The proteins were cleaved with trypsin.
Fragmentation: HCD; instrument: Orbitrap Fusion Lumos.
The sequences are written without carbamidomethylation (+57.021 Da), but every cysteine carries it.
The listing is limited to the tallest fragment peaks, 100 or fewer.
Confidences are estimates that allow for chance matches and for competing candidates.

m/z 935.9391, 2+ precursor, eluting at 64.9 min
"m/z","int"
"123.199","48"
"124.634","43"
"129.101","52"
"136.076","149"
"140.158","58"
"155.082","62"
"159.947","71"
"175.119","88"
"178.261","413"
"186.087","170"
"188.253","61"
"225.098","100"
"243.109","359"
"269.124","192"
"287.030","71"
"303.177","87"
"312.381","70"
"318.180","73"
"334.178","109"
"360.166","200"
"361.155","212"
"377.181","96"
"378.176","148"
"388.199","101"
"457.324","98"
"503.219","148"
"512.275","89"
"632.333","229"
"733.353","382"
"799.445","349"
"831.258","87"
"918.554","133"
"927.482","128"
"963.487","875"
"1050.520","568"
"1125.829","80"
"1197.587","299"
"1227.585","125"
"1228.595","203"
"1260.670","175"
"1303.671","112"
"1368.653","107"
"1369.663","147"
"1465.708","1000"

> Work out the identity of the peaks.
{"175.119": "y1", "303.177": "y2", "632.333": "y5", "963.487": "y8", "1050.520": "y9", "1197.587": "y10", "1368.653": "y12", "1465.708": "y13", "733.353": "y13++", "186.087": "b2", "243.109": "b3", "503.219": "b5", "225.098": "b3-H2O", "155.082": "int PG", "269.124": "int PGN", "136.076": "Y immonium", "1369.663": "y12 13C"}

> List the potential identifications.
ANGYPGNFSPSFSELQR
Estimated confidence: confident, 99%

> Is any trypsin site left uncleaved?
Zero.